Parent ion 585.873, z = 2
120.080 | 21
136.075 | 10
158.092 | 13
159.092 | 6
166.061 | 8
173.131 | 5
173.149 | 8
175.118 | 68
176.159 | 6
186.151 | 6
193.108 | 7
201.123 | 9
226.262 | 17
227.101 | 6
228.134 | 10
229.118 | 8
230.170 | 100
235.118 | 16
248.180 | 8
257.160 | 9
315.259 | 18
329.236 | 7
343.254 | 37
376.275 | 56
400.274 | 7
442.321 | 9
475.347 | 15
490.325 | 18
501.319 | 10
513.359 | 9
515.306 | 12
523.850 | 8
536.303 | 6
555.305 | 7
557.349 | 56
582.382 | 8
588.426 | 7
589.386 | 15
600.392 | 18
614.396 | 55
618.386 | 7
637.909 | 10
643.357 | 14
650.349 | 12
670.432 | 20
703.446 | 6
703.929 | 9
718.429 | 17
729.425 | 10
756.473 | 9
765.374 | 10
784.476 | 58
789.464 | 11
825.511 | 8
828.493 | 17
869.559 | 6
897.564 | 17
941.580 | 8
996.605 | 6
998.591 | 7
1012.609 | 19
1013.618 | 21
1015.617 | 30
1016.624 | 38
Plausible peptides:
- [TMT6plex]-LVDINLVR	high
Intensity explained: 46%
Bonds covered: 7 of 7
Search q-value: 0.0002
Order not shown by the fragments: none
Fragment ions: 230.170 tag ion | 175.118 y1 | 784.476 b5 | 557.349 b3 | 614.396 y5 | 343.254 b1 | 670.432 b4 | 315.259 a1 | 897.564 b6 | 828.493 y7 | 158.092 y1-NH3 | 729.425 y6 | 501.319 y4 | 442.321 b2 | 257.160 y2-NH3 | 869.559 a6

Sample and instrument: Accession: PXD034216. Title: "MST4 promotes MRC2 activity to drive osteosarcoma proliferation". Material from Homo sapiens was analysed. Recorded for this sample: strain: SaOS-2; material: osteosarcoma cells; tmt mix: MST4 overexpression and empty vector control, three replicates each. enzyme=trypsin. Instrument: Orbitrap Fusion, HCD.